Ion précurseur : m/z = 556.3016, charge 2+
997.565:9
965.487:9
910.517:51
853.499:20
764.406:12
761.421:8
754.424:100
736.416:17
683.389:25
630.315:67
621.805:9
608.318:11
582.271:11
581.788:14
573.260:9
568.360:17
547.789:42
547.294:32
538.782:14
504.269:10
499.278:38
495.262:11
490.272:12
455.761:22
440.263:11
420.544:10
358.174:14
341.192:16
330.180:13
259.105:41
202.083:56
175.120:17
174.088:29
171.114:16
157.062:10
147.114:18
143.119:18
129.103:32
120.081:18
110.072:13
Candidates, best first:
  NSGVADKVGHK, high
Monoisotopic mass: 1110.5782 Da; Organism: Acididesulfobacillus acetoxydans; Specificity: one end was not made by the enzyme; Order not shown by the fragments: G9-H10
Ion assignments: 754.424 (y7), 202.083 (b2), 910.517 (y9), 547.789 (precursor-NH3++), 259.105 (b3), 499.278 (y10++), 129.103 (y1-H2O), 547.294 (precursor-H2O++), 174.088 (a2), 683.389 (y6), 455.761 (y9++), 853.499 (y8), 143.119 (int. VA-CO), 147.114 (y1), 736.416 (y7-H2O), 568.360 (y5), 341.192 (y3), 171.114 (int. VA), 358.174 (b4), 110.072 (immonium H), 330.180 (a4), 490.272 (y10-H2O++), 440.263 (y4), 965.487 (b10)

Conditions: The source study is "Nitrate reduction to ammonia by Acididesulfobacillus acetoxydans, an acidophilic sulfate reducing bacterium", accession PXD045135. The biological material was derived from Acididesulfobacillus acetoxydans. Sample details: strain: DSM 29876; material: cells; medium: anoxic basal medium with glycerol and yeast extract; time: mid-exponential phase; treatment: nitrate as electron acceptor (20 mM nitrate). Protease for the digest: trypsin. The fragmentation method was HCD, and the measurements were made on Orbitrap Exploris 480.